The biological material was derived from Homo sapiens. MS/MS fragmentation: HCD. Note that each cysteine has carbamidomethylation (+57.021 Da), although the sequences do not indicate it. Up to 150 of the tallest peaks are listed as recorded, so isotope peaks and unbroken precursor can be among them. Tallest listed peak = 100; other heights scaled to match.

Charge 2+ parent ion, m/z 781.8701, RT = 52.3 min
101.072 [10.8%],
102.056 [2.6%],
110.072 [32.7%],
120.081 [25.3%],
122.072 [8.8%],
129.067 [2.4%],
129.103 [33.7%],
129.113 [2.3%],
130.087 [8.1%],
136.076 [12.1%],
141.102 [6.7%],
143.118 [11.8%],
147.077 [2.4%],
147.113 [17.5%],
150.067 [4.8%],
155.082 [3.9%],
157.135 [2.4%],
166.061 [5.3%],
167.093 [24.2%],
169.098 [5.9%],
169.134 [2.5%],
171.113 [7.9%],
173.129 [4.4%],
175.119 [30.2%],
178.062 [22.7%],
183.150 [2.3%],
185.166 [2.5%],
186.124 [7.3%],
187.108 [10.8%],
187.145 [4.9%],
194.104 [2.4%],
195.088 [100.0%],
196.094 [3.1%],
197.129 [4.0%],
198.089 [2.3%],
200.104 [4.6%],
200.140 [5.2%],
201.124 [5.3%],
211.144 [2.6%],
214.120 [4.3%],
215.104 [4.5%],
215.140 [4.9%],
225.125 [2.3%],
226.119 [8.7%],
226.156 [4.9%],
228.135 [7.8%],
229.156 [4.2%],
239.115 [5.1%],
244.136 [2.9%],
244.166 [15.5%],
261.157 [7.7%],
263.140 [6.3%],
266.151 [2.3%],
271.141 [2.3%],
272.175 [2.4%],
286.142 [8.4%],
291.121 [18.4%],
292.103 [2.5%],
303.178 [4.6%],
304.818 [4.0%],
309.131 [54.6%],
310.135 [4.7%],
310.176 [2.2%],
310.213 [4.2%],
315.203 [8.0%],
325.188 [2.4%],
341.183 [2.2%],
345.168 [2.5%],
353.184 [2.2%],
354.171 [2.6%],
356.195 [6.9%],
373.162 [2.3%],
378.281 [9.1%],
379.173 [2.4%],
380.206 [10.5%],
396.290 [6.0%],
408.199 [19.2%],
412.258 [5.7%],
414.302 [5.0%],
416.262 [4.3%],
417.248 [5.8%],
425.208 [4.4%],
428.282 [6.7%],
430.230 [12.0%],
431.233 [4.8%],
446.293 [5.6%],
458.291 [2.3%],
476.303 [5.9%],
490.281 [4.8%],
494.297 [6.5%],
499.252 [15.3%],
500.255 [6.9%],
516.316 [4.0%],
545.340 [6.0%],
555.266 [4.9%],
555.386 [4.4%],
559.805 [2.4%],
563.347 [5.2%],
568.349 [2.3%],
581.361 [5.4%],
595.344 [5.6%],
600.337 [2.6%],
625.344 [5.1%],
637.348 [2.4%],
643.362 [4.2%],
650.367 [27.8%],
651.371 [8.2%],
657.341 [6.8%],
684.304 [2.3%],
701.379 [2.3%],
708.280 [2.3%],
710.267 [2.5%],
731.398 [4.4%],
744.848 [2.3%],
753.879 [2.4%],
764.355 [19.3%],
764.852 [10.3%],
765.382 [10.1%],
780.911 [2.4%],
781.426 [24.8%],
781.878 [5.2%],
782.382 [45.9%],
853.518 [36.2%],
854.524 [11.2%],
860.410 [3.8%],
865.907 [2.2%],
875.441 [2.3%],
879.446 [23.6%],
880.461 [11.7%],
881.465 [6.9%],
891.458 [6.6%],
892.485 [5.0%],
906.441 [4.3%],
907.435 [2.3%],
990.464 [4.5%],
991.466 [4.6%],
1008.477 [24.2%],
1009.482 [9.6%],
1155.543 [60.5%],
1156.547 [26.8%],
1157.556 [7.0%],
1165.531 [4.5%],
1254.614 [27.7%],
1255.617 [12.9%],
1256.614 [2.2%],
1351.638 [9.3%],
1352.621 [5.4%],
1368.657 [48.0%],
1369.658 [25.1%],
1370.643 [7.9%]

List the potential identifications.
GHNVFENDSFLQR (prob. 0.99)

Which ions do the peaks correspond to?
101.072 -> Imm-Q | 102.056 -> Imm-E | 110.072 -> Imm-H | 120.081 -> Imm-F | 129.113 -> Imm-R | 167.093 -> a2 | 175.119 -> y1 | 186.124 -> int. NV-CO | 195.088 -> b2 | 196.094 -> b2 13C | 214.120 -> int. NV | 291.121 -> b3-H2O | 292.103 -> b3-NH3 | 303.178 -> y2 | 309.131 -> b3 | 310.135 -> b3 13C | 380.206 -> a4 | 408.199 -> b4 | 416.262 -> y3 | 555.266 -> b5 | 650.367 -> y5 | 651.371 -> y5 13C | 744.848 -> y12-NH3^2 | 990.464 -> y8-H2O | 991.466 -> y8-H2O 13C | 1008.477 -> y8 | 1009.482 -> y8 13C | 1155.543 -> y9 | 1156.547 -> y9 13C | 1157.556 -> y9 13C2 | 1254.614 -> y10 | 1255.617 -> y10 13C | 1256.614 -> y10 13C2 | 1351.638 -> y11-NH3 | 1368.657 -> y11 | 1369.658 -> y11 13C

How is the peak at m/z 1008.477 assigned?
The signal at m/z 1008.477 is annotated y8: the last 8 residues (ENDSFLQR), charge 1+.

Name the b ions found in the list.
b2, b3, b4 and b5.

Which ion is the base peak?
m/z: 195.088 | Ion: b2 | Description: the first 2 residues (GH), charge 1+